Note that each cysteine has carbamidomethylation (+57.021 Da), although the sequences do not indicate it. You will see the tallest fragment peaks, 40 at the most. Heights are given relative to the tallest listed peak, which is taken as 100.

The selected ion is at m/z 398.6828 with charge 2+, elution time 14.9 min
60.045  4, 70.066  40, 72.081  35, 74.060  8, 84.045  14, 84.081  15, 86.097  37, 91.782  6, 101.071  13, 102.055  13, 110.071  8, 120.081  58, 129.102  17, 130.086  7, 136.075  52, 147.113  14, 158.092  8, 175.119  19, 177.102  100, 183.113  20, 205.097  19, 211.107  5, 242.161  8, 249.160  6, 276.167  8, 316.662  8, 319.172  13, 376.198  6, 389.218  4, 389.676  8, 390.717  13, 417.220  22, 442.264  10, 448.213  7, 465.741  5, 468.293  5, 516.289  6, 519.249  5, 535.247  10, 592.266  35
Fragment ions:
| m/z | ion |
|---|---|
| 175.119 | y1 +R |
| 319.172 | y3 +GS |
| 448.213 | y4 +E |
| 535.247 | y5 +S |
| 592.266 | y6 +G |
| 205.097 | b2 +GF |
| 158.092 | y1-NH3 |
| 177.102 | a2 |
| 389.676 | precursor-H2O++ |
| 60.045 | imm. S |
| 84.045 | imm. E-H2O |
| 102.055 | imm. E |
| 120.081 | imm. F |
Rank 1: GFGSEGSR
Assignment confidence: confident
Precursor mass error: -0.1 ppm | Matched intensity: 45% | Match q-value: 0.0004 | Species: Mus musculus | Precursor neutral mass: 795.351 Da | Order not shown by the fragments: G1-F2, G6-S7

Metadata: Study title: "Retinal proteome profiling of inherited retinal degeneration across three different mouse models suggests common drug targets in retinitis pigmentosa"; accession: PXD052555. Sample species: Mus musculus. Experimental condition: material: retina; genotype: wild type; health: healthy; time: postnatal day 38; setting: dark rearing to postnatal day 28, then cyclic light rearing for 9 days; sex: male. The digesting enzyme was trypsin. These are HCD spectra acquired on Q Exactive.